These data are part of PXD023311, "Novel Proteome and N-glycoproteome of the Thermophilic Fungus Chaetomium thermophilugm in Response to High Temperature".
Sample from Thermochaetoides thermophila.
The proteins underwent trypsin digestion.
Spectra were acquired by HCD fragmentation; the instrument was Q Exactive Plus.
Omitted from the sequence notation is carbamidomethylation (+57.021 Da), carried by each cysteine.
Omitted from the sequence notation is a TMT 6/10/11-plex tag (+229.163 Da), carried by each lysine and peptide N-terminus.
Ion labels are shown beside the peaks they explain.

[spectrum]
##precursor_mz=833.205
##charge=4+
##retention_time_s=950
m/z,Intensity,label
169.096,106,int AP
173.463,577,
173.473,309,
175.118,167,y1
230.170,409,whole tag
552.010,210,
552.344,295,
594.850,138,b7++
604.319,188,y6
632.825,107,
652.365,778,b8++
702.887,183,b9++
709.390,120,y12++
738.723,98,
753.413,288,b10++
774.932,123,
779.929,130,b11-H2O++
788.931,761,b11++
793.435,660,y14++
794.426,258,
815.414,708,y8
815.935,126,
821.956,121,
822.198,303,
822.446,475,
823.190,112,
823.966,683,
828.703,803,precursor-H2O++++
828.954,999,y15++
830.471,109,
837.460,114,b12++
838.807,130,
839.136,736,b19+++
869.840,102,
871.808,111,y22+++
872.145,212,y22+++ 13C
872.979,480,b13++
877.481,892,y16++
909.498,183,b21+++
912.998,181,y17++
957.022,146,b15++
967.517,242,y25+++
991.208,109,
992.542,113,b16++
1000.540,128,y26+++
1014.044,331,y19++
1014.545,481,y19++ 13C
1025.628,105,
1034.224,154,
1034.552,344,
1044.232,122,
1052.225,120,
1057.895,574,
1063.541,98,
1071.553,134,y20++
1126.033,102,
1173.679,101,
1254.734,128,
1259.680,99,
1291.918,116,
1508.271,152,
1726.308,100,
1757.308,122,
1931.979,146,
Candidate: TVSAENKDTTAPAPAASSKPNPFGGAR
Match probability: 99%
Mods: only the fixed ones | Monoisotopic mass: 3328.7984 Da | Bond coverage: 15 of 26 | Protein's organism: Chaetomium thermophilum | Precursor neutral mass: 3328.791 Da